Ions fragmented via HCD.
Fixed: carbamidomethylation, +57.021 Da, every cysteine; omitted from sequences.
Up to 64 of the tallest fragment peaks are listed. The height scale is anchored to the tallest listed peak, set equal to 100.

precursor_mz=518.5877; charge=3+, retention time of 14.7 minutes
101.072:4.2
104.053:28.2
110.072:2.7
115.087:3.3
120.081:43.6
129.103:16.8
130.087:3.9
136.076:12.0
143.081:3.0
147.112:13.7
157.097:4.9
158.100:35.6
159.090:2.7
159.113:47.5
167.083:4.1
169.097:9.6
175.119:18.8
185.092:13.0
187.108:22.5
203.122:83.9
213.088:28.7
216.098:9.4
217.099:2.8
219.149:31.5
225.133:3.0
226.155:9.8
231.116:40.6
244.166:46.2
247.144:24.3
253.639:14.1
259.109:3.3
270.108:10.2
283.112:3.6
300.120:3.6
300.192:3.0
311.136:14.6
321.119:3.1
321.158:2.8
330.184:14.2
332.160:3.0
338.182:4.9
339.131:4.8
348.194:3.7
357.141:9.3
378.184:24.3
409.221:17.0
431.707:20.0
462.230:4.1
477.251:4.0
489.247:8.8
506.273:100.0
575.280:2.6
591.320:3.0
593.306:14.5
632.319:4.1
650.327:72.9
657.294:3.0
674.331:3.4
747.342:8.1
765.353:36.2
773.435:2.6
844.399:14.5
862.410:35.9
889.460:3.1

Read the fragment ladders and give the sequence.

Charge 3+ and m/z 518.5877 put the neutral mass of the precursor at 1552.741 Da.

In the y series, reading runs from the C-terminus and begins at water plus a proton (19.018):
y1 175.119: +156.101 = R
y2 338.182: +163.063 = Y
y3 409.221: +71.039 = A
y4 506.273: +97.052 = P
y5 593.306: +87.033 = S
y6 650.327: +57.021 = G
y7 765.353: +115.026 = D
y8 862.410: +97.057 = P
What remains between the final y ion and the whole peptide (MH+)? 691.34 = a gap (residues unknown)

The b series is read from the N-terminus and starts from a proton (1.007):
b2 231.116: +230.109 = a gap, perhaps E + T, or M + V
b3 378.184: +147.068 = F
b4 477.251: +99.067 = V

From b 477.251, y 862.410 and the neutral mass: 215.09 = a gap, perhaps N + T, or Q + S

Putting the steps together: <gap 230.109>FV<gap 215.09>PDGSPAYR. This is not a full sequence.

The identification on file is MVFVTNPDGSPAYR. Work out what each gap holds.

MV accounts for the 230.109 gap (calc. 230.109).
TN accounts for the 215.09 gap (calc. 215.091).
Total: 1552.734 Da calculated, 1552.741 Da from the precursor.

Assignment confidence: firm, 99%
Peak assignments:
506.273  y4
203.122  a2
650.327  y6
120.081  immonium F
231.116  b2
765.353  y7
862.410  y8
219.149  internal VF-CO
213.088  internal PD
104.053  immonium M
378.184  b3
247.144  internal VF
431.707  y8^2
175.119  y1
409.221  y3
593.306  y5
844.399  y8-H2O
330.184  internal FVT-H2O
253.639  y4^2
185.092  internal SP
136.076  immonium Y
270.108  internal PDG
169.097  internal PA
216.098  internal TN
357.141  internal PDGS
489.247  y4-NH3
747.342  y7-H2O
157.097  internal SP-CO
338.182  y2
167.083  internal SP-H2O
632.319  y6-H2O
477.251  b4
348.194  internal FVT
674.331  b6-H2O
332.160  internal PAY
321.158  y2-NH3